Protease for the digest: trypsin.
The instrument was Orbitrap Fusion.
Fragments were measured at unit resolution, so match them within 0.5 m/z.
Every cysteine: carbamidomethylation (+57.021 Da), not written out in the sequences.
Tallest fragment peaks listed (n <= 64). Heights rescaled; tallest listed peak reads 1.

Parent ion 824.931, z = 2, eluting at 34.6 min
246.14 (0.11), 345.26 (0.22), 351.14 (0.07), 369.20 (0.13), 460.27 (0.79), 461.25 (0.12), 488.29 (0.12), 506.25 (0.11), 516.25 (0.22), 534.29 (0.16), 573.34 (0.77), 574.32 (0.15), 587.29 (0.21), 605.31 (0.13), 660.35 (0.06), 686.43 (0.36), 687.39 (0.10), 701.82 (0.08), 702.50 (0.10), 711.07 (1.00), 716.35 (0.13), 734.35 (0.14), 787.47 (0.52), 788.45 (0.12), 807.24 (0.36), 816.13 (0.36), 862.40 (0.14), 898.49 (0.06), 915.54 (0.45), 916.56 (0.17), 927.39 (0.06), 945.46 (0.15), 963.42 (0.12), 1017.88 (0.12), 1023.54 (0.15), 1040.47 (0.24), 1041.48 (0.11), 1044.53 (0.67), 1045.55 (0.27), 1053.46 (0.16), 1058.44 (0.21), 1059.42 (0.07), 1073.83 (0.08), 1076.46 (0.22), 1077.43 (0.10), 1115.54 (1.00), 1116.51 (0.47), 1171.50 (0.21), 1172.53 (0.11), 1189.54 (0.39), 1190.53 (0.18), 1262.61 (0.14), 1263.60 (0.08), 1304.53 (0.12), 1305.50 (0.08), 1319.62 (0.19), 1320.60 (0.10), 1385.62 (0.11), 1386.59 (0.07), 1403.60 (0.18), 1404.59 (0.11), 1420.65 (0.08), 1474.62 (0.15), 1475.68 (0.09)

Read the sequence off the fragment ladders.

The precursor, m/z 824.931 with charge state 2+, has neutral mass 1647.847 Da.

y ions, from the C-terminus, starting at water plus a proton (19.018):
y2 246.14: +227.12 = maybe A + R, or K/Q + V, or L/I + N; order not shown
y3 345.26: +99.12 = V
y4 460.27: +115.01 = D
y5 573.34: +113.07 = L/I
y6 686.43: +113.09 = L/I
y7 787.47: +101.04 = T
y8 915.54: +128.07 = K/Q
y9 1044.53: +128.99 = E
y10 1115.54: +71.01 = A
y11 1262.61: +147.07 = F
y12 1319.62: +57.01 = G
y13 1420.65: +101.03 = T
Gap between the last y ion and the whole peptide (MH+): 228.20 = maybe D + L/I, or E + V, or M + P, or N + N; order not shown

b series | from N-terminus | start H+ (1.007):
b ion 534.29: +533.28 = unidentified residues
b ion 605.31: +71.02 = A
b ion 734.35: +129.04 = E
b ion 862.40: +128.05 = K/Q
b ion 963.42: +101.02 = T
b ion 1076.46: +113.04 = L/I
b ion 1189.54: +113.08 = L/I
b ion 1304.53: +114.99 = D
b ion 1403.60: +99.07 = V
b ion 1474.62: +71.02 = A
MH+ less water exceeds the last b ion by 156.22, corresponding to R

Reading, N- to C-terminus: {228.20}TGFAE(K/Q)TLLDVAR (unresolved stretches are given as masses). L is written for L/I.

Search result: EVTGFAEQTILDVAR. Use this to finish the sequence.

The gap of 228.20 is EV, calculated 228.111.
Its calculated mass is 1647.847 Da, and the precursor gives 1647.847.

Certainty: 0.99
Assigned peaks: 246.14 (y2); 345.26 (y3); 369.20 (b4-H2O); 460.27 (y4); 461.25 (y4 13C); 506.25 (a5); 516.25 (b5-H2O); 534.29 (b5); 573.34 (y5); 574.32 (y5 13C); 587.29 (b6-H2O); 605.31 (b6); 660.35 (y12^2+); 686.43 (y6); 687.39 (y6 13C); 701.82 (y13-H2O^2+); 711.07 (y13^2+); 716.35 (b7-H2O); 734.35 (b7); 787.47 (y7); 788.45 (y7 13C); 816.13 (p-H2O^2+); 862.40 (b8); 898.49 (y8-NH3); 915.54 (y8); 916.56 (y8 13C); 945.46 (b9-H2O); 963.42 (b9); 1044.53 (y9); 1045.55 (y9 13C); 1058.44 (b10-H2O); 1076.46 (b10); 1077.43 (b10 13C); 1115.54 (y10); 1116.51 (y10 13C); 1171.50 (b11-H2O); 1189.54 (b11); 1190.53 (b11 13C); 1262.61 (y11); 1263.60 (y11 13C); 1304.53 (b12); 1305.50 (b12 13C); 1319.62 (y12); 1320.60 (y12 13C); 1385.62 (b13-H2O); 1403.60 (b13); 1404.59 (b13 13C); 1420.65 (y13); 1474.62 (b14); 1475.68 (b14 13C)